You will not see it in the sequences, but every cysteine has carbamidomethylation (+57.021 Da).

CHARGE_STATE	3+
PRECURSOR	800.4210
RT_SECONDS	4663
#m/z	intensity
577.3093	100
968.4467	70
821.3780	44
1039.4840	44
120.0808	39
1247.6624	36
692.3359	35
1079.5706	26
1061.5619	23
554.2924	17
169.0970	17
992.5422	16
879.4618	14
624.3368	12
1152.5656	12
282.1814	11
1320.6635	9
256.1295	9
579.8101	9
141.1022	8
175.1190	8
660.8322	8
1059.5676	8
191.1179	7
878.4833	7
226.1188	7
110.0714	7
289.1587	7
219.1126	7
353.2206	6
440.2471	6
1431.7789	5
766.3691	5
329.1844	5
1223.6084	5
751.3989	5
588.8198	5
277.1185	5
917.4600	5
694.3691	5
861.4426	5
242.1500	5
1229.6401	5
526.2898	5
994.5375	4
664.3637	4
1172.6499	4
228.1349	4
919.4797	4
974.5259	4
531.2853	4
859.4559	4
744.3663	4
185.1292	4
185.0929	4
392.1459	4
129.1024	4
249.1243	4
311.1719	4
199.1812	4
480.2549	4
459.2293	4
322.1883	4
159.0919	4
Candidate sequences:
- LGASPQPDLLSPALAFEDPSAFR (90%)
Mods: none | Elemental formula: C109H167N27O34 | Monoisotopic mass: 2398.2169 Da | Share of listed intensity explained: 85% | Cleavages seen: 17 of 22 | Neutral mass: 2398.241 Da
Marked peaks: 120.0808 -> imm(F); 141.1022 -> PA-CO internal; 169.0970 -> PA internal; 175.1190 -> y1; 185.0929 -> SP internal; 185.1292 -> AL internal; 191.1179 -> AF-CO internal; 219.1126 -> AF internal; 226.1188 -> PQ internal; 242.1500 -> b3; 249.1243 -> FE-CO internal; 256.1295 -> ASP internal; 277.1185 -> FE internal; 282.1814 -> PAL internal; 289.1587 -> y5++; 311.1719 -> b4-H2O; 322.1883 -> y2; 329.1844 -> b4; 353.2206 -> PALA internal; 392.1459 -> FED internal; 480.2549 -> y4; 526.2898 -> PDLLS internal; 554.2924 -> b6; 577.3093 -> y5; 660.8322 -> y12++; 664.3637 -> PQPDLL internal; 692.3359 -> y6; 766.3691 -> b8; 821.3780 -> y7; 861.4426 -> b9-H2O; 879.4618 -> b9; 968.4467 -> y8; 974.5259 -> b10-H2O; 992.5422 -> b10; 1039.4840 -> y9; 1061.5619 -> b11-H2O; 1079.5706 -> b11; 1152.5656 -> y10; 1223.6084 -> y11; 1229.6401 -> b13-H2O; 1247.6624 -> b13; 1320.6635 -> y12; 1431.7789 -> b15

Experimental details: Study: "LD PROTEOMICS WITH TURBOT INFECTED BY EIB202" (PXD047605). Source organism: Scophthalmus maximus. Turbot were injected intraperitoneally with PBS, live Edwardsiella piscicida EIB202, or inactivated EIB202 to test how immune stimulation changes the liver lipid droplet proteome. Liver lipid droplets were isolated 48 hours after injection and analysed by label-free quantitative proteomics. The sample: material: liver lipid droplets; time: 48 hours post-injection; treatment: PBS injection (control). Enzyme: trypsin. Instrument: Q Exactive HF (fragmentation by HCD).